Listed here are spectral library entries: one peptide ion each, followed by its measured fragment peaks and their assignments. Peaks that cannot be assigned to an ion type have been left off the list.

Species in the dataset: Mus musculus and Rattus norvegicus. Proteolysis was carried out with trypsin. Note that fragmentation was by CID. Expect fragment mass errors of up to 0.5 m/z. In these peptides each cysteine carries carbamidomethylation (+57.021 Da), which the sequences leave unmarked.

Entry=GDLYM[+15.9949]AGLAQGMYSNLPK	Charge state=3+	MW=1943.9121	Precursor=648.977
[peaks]
#1 721.36/10000 (y6)
#2 851.35/7314 (b16++)
#3 909.42/4509 (y8)
#4 837.33/4138 (b8)
#5 748.91/4036 (y14++)
#6 554.66/3540 (y10++)
#7 558.30/3381 (y5)
#8 596.16/2952 (b5)
#9 830.52/2720 (y15++)
#10 612.86/2489 (b12++)
#11 518.96/2426 (b10++)
#12 675.36/2123 (y13++)
#13 454.86/2120 (b9++)
#14 611.37/1700 (y11++)
#15 908.42/1697 (b9)
#16 244.10/1627 (y2)
#17 1093.51/1527 (b11)
#18 819.37/1516 (b8-H2O)
#19 667.28/1337 (b6)
#20 890.41/1196 (b9-H2O)
#21 694.36/1041 (b13++)
#22 547.33/955 (b11++)
#23 887.12/944 (y16++)
#24 357.26/889 (y3)
#25 361.24/842 (y6++)
#26 809.38/826 (a8)
#27 471.27/798 (y4)
Assignment confidence: almost certain, 99%

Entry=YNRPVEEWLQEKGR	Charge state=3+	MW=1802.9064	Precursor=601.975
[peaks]
#1 617.31/10000 (y5)
#2 888.41/7153 (b7)
#3 730.34/7026 (y6)
#4 489.26/4739 (y4)
#5 458.87/4121 (y7++)
#6 1074.51/3494 (b8)
#7 759.43/3474 (b6)
#8 537.67/3428 (b8++)
#9 360.19/3291 (y3)
#10 523.58/2993 (y8++)
#11 731.44/1934 (y6 iso1)
#12 685.93/1858 (y11++)
#13 889.50/1606 (b7 iso1)
#14 365.81/1591 (y6++)
#15 434.24/1499 (b3)
#16 630.32/1451 (b5)
#17 618.33/1197 (y5 iso1)
#18 1075.56/1036 (b8 iso1)
#19 763.99/978 (y12++)
Assignment confidence: almost certain, 99%

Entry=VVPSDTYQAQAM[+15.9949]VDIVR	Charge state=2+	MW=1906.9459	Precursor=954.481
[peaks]
#1 855.77/10000 (y15++)
#2 1018.60/686 (y9)
#3 819.44/547 (y7)
#4 1019.46/437 (y9 iso1)
#5 820.49/368 (y7 iso1)
#6 1146.61/288 (y10)
#7 387.29/103 (y3)
Assignment confidence: almost certain, 99%

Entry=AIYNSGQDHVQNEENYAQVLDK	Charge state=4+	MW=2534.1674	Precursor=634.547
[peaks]
#1 784.60/10000 (y20+++ or b14-H2O++)
#2 673.51/5811 (y6)
#3 602.40/4373 (y5)
#4 850.33/4214 (b15++)
#5 729.00/2313 (b13++)
#6 932.10/2150 (b16++)
#7 836.57/1890 (y7)
#8 793.59/1753 (b14++)
#9 603.55/1392 (y5 iso1)
#10 607.21/1373 (b11++)
#11 950.53/1316 (y8)
#12 664.24/1210 (b12++)
#13 674.54/1180 (y6 iso1)
#14 601.61/1004 (y15+++)
#15 474.37/1003 (y4)
#16 1031.65/973 (b18++)
#17 606.34/797 (b6)
#18 1081.12/710 (b19++)
#19 967.58/632 (b17++)
Assignment confidence: almost certain, 99%